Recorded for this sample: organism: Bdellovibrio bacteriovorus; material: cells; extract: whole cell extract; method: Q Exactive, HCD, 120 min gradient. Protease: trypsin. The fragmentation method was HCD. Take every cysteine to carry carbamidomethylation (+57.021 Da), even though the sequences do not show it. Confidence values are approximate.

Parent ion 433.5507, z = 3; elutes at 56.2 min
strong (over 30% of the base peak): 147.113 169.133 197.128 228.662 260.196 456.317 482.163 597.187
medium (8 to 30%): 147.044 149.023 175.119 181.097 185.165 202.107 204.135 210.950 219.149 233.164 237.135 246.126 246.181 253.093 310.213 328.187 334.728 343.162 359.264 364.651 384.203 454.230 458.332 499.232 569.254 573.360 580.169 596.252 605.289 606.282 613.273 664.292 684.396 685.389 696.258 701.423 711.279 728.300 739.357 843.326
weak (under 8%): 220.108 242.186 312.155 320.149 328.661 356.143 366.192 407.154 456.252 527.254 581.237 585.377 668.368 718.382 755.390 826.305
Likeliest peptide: FVHDNDDPVLK (0.99)
Modifications: none; Molecular formula: C58H87N15O19; Theoretical neutral mass: 1297.6303 Da; Intensity explained: 58%; Bond coverage: 8 of 10; Protein's organism: Bdellovibrio bacteriovorus; Stretches of unproven order: F1-H3
Assignments:
m/z 147.113: y1
m/z 169.133: internal-PV-28
m/z 197.128: internal-PV
m/z 219.149: a2
m/z 228.662: y4^2
m/z 237.135: internal-VH
m/z 242.186: y2-18
m/z 253.093: internal-HD
m/z 260.196: y2
m/z 310.213: internal-PVL
m/z 312.155: internal-DPV
m/z 356.143: b6-17^2
m/z 359.264: y3
m/z 364.651: b6^2
m/z 366.192: b3-18
m/z 384.203: b3
m/z 456.317: y4
m/z 482.163: internal-HDND
m/z 499.232: b4
m/z 596.252: b5-17
m/z 613.273: b5
m/z 711.279: b6-17
m/z 728.300: b6
m/z 826.305: b7-17
m/z 843.326: b7